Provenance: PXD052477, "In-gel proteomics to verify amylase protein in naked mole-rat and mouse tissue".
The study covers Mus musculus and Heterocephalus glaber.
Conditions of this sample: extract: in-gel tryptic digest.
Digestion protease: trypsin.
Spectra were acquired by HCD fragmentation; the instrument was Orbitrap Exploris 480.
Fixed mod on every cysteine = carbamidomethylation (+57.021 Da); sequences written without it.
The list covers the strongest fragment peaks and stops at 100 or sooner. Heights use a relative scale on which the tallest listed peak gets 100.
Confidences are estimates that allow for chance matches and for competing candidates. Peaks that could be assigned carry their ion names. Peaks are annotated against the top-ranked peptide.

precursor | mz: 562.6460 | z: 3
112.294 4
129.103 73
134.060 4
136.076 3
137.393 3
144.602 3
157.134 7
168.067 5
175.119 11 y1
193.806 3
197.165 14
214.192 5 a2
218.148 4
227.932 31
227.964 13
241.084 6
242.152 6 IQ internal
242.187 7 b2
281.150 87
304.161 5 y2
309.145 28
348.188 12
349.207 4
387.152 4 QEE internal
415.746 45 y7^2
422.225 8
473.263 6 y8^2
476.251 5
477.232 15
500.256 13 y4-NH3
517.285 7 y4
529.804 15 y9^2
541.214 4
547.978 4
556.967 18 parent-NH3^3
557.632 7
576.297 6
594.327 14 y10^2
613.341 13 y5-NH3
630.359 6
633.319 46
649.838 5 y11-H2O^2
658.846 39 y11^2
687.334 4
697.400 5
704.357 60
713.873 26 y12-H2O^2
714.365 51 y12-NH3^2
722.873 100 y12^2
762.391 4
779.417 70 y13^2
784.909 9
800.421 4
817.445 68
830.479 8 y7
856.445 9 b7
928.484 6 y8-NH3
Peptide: KIQEELDTVIGRER
Probability: 99%
Other contenders: none
Modifications: none
Precursor mass error: +3.2 ppm
Matched intensity: 46%
Cleavages seen: 10 of 13
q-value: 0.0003
Protein match: Cytochrome P450 1A (GW7_12191, G5BEE9)
Protein positions: 333-346
Taxon: Heterocephalus glaber
Precursor neutral mass: 1684.916 Da
Order not fixed by the main ion series: T8-I10, G11-R12